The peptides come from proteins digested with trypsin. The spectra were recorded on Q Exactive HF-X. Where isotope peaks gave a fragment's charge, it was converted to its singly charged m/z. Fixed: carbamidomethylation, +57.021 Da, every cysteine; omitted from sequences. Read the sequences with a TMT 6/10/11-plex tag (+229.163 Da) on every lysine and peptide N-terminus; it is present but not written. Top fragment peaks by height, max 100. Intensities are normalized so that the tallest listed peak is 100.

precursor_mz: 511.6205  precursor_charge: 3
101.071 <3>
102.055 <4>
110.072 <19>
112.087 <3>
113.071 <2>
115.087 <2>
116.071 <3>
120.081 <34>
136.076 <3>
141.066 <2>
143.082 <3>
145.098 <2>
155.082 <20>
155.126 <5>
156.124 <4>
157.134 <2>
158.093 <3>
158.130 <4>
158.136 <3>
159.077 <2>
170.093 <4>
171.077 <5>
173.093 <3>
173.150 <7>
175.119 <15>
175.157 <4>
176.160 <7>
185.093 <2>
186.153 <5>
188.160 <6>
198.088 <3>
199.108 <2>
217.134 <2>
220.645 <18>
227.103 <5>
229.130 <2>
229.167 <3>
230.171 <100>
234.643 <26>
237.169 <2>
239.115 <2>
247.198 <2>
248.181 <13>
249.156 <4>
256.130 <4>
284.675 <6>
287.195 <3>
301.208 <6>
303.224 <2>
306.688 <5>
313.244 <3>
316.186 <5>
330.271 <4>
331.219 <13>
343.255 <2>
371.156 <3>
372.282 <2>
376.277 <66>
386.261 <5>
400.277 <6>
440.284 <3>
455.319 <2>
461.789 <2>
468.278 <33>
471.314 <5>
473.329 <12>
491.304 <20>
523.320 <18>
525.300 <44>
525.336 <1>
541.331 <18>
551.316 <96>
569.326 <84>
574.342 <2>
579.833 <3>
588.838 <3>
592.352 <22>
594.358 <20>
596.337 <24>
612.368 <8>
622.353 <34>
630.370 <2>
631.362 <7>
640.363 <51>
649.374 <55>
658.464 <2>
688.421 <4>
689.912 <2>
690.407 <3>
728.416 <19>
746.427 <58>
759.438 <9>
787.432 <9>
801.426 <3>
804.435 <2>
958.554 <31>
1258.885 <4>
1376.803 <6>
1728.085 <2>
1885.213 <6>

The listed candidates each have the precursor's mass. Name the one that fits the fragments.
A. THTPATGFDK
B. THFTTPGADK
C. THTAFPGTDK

THTAFPGTDK (C). Totals of matched b and y ions: 6 for A, 5 for B and 11 for C.

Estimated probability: 99%
Fragment ions:
110.072 imm. H
120.081 imm. F
141.066 internal GT-H2O
145.098 internal TA-CO
155.082 internal PG
159.077 internal GT
173.093 internal TA
230.171 intact tag
234.643 b2 2+
239.115 internal HT
256.130 internal PGT
303.224 a1
316.186 y4-H2O 2+
331.219 b1
371.156 internal PGTD
376.277 y1
440.284 a2
468.278 b2
491.304 y2
541.331 a3
551.316 b3-H2O
569.326 b3
574.342 y3-H2O
592.352 y3
612.368 a4
622.353 b4-H2O
631.362 y4-H2O
640.363 b4
649.374 y4
728.416 y5-H2O
746.427 y5
759.438 a5
787.432 b5